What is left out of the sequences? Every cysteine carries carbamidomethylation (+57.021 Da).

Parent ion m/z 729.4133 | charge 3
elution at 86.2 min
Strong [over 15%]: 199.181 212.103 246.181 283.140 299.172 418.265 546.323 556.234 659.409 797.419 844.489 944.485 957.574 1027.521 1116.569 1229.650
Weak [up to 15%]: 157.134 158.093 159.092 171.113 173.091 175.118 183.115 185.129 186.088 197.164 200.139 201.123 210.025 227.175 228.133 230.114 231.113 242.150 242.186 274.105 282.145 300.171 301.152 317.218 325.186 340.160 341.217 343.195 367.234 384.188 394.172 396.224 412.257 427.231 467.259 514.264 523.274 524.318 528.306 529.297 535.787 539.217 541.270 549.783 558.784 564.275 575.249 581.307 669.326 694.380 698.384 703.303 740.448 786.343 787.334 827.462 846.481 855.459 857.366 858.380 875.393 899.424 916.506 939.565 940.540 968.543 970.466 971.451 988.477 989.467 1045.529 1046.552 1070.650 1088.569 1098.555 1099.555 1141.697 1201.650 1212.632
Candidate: KLPNATGDFTALINALQTAVK, 0.99
Modified residues: none | Formula: C98H164N26O30 | Intensity explained: 79% | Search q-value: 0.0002
Peak annotations: 157.134 -> internal AL-CO, 158.093 -> internal NA-CO, 171.113 -> internal AV, 173.091 -> internal AT, 185.129 -> internal AL, 186.088 -> internal NA, 199.181 -> internal LI-CO, 200.139 -> internal IN-CO, 201.123 -> y(4)-NH3++, 212.103 -> internal PN, 227.175 -> internal LI, 228.133 -> internal IN, 230.114 -> internal QT, 242.150 -> internal LQ, 242.186 -> b(2), 246.181 -> y(2), 274.105 -> internal TGD, 283.140 -> internal PNA, 299.172 -> internal INA, 301.152 -> internal QTA, 317.218 -> y(3), 325.186 -> internal LPN, 341.217 -> internal LIN, 343.195 -> internal LQT, 384.188 -> internal PNAT, 396.224 -> internal LPNA, 412.257 -> internal ALIN, 418.265 -> y(4), 427.231 -> internal NALQ, 514.264 -> b(10)-H2O++, 523.274 -> b(10)++, 524.318 -> b(5), 529.297 -> y(5)-NH3, 546.323 -> y(5), 549.783 -> b(11)-H2O++, 556.234 -> internal PNATGD, 558.784 -> b(11)++, 659.409 -> y(6), 797.419 -> b(8), 827.462 -> y(8)-NH3, 844.489 -> y(8), 939.565 -> y(9)-H2O, 940.540 -> y(9)-NH3, 944.485 -> b(9), 957.574 -> y(9), 1027.521 -> b(10)-H2O, 1045.529 -> b(10), 1070.650 -> y(10), 1088.569 -> a(11), 1098.555 -> b(11)-H2O, 1116.569 -> b(11), 1141.697 -> y(11), 1201.650 -> a(12), 1212.632 -> b(12)-NH3, 1229.650 -> b(12)

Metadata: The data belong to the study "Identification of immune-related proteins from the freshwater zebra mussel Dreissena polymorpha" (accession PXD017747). The biological material was derived from Dreissena polymorpha. The protein sample was treated with trypsin for digestion. The peptides were measured on Q Exactive HF.